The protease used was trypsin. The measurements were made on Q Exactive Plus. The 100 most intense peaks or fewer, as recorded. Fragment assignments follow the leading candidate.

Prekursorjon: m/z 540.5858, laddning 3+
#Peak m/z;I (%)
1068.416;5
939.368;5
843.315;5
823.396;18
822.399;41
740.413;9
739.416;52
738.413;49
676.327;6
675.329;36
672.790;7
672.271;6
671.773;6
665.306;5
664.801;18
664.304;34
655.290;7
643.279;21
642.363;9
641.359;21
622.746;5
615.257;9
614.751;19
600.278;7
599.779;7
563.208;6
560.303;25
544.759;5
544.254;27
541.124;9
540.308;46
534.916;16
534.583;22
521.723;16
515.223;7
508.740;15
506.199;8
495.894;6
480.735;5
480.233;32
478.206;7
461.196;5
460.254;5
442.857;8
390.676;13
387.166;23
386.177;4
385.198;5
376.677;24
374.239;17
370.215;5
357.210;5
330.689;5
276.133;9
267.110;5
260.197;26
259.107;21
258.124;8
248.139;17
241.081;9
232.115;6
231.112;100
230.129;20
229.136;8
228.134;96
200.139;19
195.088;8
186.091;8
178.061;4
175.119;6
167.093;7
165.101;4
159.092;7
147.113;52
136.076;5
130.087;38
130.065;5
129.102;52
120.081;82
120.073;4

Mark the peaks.
147.11 y1+ +K | 260.20 y2+ +I | 374.24 y3+ +N | 560.30 y5+ +AD | 675.33 y6+ +D | 822.40 y7+ +F | 480.23 y8++ +H | 508.74 y9++ +G | 544.25 y10++ +A | 276.13 b2+ +QF | 129.10 y1-H2O+ | 130.09 y1-NH3+ | 357.21 y3-NH3+ | 599.78 y11-H2O++ | 664.30 y12-NH3++ | 258.12 b2-H2O+ | 259.11 b2-NH3+ | 386.18 b3-H2O+ | 387.17 b3-NH3+ | 515.22 b4-H2O+ | 643.28 b6-H2O+ | 390.68 b7-H2O++ | 521.72 b9-H2O++ | 614.75 b11-H2O++ | 671.77 b12-H2O++ | 672.27 b12-NH3++ | 248.14 a2+ | 534.58 precursor-H2O+++ | 167.09 int. GH-CO | 195.09 int. GH | 200.14 int. NI-CO | 228.13 int. NI | 120.08 imm F | 229.14 int. NI isotope | 480.74 y8++ isotope | 534.92 precursor-H2O+++ isotope | 544.76 y10++ isotope | 600.28 y11-H2O++ isotope | 615.26 b11-H2O++ isotope | 664.80 y12-NH3++ isotope | 665.31 y12-NH3++ 2nd isotope | 676.33 y6+ isotope | 823.40 y7+ isotope

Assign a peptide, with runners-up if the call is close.
QFQEAGHFDADNIK [99%]